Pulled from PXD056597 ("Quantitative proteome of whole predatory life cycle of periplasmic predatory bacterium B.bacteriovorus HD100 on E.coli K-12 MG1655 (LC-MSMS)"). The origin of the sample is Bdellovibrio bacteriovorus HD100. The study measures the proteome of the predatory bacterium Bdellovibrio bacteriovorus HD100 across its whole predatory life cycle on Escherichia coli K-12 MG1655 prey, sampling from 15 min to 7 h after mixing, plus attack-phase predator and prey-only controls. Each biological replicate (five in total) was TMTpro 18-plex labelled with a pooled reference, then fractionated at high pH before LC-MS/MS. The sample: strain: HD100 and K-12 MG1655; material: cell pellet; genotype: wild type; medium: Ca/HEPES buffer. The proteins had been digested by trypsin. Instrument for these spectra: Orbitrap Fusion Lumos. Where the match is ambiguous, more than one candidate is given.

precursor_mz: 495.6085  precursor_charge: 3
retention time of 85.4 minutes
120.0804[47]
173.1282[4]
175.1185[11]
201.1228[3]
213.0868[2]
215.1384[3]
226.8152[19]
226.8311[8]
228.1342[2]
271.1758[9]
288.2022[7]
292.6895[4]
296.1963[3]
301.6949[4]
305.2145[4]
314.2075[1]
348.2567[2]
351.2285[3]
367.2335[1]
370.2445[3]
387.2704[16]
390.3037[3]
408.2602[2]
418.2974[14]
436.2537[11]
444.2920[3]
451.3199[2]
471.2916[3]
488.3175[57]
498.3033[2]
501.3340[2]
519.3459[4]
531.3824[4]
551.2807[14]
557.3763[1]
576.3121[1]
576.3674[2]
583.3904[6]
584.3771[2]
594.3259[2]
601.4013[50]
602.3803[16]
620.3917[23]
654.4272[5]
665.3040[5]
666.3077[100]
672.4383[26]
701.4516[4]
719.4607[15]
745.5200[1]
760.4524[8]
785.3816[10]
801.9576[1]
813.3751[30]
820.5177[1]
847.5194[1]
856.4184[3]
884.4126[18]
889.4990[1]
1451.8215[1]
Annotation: 175.1185 -> y1 +R | 288.2022 -> y2 +L | 387.2704 -> y3 +V | 488.3175 -> y4 +T | 601.4013 -> y5 +L | 672.4383 -> y6 +A | 436.2537 -> b1 +(+304.21)-M | 551.2807 -> b2 +D | 666.3077 -> b3 +D | 813.3751 -> b4 +F | 884.4126 -> b5 +A | 271.1758 -> y2-17 | 370.2445 -> y3-17 | 471.2916 -> y4-17 | 583.3904 -> y5-18 | 584.3771 -> y5-17 | 292.6895 -> y5-17^2 | 654.4272 -> y6-18 | 408.2602 -> a1 | 785.3816 -> a4 | 856.4184 -> a5 | 173.1282 -> TV-28 internal | 201.1228 -> TV internal | 215.1384 -> LT internal | 296.1963 -> LTV-18 internal | 314.2075 -> LTV internal | 120.0804 -> imm F | 305.2145 -> cleaved tag
Sequence: (+304.21)-MDDFALTVLR, probability 99%
Modifications: a TMTpro tag on the N-terminus; Theoretical neutral mass: 1483.8029 Da; Bond coverage: 9 of 9; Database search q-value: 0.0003; Taxon: Bdellovibrio bacteriovorus; Measured neutral mass: 1483.804 Da; Residues whose order the peaks leave open: none